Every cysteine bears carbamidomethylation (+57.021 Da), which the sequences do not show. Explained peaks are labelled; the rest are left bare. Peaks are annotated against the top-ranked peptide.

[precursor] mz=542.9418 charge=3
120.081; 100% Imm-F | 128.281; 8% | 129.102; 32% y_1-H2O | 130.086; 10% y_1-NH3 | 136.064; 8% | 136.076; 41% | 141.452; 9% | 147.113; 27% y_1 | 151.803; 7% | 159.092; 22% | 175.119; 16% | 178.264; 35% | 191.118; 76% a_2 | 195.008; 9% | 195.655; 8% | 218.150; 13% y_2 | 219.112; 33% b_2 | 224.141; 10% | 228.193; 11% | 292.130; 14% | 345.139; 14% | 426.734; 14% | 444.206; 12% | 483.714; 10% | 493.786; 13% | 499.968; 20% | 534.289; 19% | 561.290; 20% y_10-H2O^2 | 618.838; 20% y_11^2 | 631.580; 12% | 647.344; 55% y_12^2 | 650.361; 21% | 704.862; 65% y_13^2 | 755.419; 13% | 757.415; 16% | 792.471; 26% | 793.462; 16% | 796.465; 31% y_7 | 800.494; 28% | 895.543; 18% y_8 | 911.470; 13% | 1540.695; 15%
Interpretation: FADGPDEVHQLTVAK
ID confidence: 99%
Modified residues: none; Elemental formula: C72H111N19O24; Precursor mass error: -0.8 ppm; Bond coverage: 7 of 14; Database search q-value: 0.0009; Organism: Mus musculus; Neutral mass: 1625.804 Da; Stretches of unproven order: F1-A2, P5-E7, H9-V13

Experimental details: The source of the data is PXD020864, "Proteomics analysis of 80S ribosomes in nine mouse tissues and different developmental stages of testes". This one is from Mus musculus. Sample details: material: liver; time: adult; extract: 80S ribosome (monosome) proteins. The digest was prepared with trypsin. Spectra were recorded on Orbitrap Fusion Lumos using HCD fragmentation.